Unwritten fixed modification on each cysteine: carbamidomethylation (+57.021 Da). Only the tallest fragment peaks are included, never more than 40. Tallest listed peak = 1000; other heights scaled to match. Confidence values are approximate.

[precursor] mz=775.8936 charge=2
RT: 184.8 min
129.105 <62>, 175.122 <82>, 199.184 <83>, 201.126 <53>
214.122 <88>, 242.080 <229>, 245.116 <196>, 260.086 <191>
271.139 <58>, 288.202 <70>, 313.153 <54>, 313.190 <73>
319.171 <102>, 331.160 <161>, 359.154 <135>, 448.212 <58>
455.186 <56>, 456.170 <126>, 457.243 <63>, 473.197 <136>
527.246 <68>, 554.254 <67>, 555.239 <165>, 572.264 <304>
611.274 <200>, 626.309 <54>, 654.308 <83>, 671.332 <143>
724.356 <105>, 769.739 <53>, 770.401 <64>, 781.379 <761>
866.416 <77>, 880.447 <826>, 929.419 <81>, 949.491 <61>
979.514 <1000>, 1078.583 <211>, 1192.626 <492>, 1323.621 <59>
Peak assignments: no ion series assigned
Interpretation: no confident match

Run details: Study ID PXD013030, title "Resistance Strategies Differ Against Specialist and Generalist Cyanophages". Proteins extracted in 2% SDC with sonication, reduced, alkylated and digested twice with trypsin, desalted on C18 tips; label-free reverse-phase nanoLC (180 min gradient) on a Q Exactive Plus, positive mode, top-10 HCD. Conditions of this sample: organism: Synechococcus; treatment: cyanophage infection. Enzyme used for proteolysis: trypsin. Fragmentation: HCD.